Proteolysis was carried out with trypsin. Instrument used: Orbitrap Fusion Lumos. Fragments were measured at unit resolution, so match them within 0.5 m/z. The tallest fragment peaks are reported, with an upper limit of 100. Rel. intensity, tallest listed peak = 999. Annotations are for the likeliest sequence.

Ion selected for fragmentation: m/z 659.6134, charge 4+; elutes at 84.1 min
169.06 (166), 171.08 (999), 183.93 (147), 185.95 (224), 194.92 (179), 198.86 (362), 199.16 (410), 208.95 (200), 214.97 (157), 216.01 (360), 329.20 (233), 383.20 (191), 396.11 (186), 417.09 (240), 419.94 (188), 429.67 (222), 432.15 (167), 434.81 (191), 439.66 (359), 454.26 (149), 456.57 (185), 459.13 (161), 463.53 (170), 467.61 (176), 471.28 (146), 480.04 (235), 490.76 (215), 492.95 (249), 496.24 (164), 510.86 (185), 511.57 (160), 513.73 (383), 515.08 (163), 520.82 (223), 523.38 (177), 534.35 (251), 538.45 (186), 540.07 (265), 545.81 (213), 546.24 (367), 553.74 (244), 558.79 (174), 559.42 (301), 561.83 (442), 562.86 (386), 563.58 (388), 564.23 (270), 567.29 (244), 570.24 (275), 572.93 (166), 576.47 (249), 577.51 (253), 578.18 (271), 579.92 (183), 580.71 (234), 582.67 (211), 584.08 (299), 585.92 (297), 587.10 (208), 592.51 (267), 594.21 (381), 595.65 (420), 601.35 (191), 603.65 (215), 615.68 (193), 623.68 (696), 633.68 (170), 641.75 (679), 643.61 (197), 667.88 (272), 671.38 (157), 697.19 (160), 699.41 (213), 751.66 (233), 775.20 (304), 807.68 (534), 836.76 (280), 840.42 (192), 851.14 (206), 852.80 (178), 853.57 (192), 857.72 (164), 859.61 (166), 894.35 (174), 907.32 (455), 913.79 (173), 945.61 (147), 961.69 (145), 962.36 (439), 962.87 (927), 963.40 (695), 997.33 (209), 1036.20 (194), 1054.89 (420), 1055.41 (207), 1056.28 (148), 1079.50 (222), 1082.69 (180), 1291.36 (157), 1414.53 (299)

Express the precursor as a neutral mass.
The expression (m/z − 1.00728) × 4 evaluates to 2634.424 Da.

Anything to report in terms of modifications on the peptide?
No, none.

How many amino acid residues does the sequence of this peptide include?
25 residues in total.

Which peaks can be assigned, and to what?
y(16)(2+) = 857.72; y(17)(2+) +I = 913.79; y(18)(2+) +P = 962.87; y(20)(2+) +GQ = 1054.89; y(22)(3+) +TL = 775.20; b(2) +VV = 199.16; b(6) = 584.08; a(2) = 171.08

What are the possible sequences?
VVNTLGQPIDGKGPINAKETDVIEK
Certainty: near certain

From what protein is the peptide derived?
ATP synthase subunit alpha (atpA, Q0K5M5), residues 107 to 131.

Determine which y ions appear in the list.
y16, y17, y18, y20 and y22.